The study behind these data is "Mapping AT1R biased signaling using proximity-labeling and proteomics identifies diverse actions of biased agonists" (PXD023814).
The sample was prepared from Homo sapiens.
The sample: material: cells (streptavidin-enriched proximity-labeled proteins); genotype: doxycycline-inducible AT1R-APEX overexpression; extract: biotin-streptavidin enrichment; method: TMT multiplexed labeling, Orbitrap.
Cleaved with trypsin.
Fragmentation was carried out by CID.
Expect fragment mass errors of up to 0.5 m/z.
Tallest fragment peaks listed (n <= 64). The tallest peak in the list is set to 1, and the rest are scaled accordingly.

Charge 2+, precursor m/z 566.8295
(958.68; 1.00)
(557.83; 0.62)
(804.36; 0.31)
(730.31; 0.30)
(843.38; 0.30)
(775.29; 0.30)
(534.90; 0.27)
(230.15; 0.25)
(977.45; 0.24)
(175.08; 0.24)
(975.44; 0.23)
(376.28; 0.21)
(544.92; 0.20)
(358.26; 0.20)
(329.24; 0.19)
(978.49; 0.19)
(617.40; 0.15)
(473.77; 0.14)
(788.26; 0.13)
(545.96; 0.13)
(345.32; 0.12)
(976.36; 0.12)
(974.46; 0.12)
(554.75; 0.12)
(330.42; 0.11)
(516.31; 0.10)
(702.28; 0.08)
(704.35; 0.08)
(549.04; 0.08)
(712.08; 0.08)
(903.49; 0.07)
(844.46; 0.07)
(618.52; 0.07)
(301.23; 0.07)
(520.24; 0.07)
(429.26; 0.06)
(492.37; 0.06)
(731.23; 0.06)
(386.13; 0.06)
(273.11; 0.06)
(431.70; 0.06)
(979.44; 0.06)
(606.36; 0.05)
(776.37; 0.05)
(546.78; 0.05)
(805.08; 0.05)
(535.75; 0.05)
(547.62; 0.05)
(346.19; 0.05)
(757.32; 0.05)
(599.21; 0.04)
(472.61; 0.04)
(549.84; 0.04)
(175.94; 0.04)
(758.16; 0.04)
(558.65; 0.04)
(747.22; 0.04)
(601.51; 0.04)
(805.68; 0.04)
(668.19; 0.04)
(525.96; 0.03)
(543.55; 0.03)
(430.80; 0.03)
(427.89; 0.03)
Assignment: [+229.1629]-QASTLIDR
Estimated confidence: 0.99
PTMs: a TMT 6/10/11-plex tag on the N-terminus; Molecular formula: C45[13C]4H86N13[15N]O16; Theoretical neutral mass: 1131.6451 Da; Precursor error: -0.6 ppm; Share of listed intensity explained: 45%; Bonds covered: 5 of 7; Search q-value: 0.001; Taxon: Homo sapiens; Stretches of unproven order: S3-L5
Peaks accounted for: y(1) +R at 175.08 | y(6) at 704.35 | y(7) +A at 775.29 | b(1) +[+229.1629]-Q at 358.26 | b(2) +A at 429.26 | b(5) +STL at 730.31 | b(6) +I at 843.38 | b(7) +D at 958.68 | y(2)-NH3 at 273.11 | y(3)-NH3 at 386.13 | y(7)-H2O at 757.32 | b(3) or y(4) at 516.31 | y(5) or b(4) at 617.40 | parent-H2O++ at 557.83 | b(5) 13C at 731.23 | y(7) 13C at 776.37 | b(6) 13C at 844.46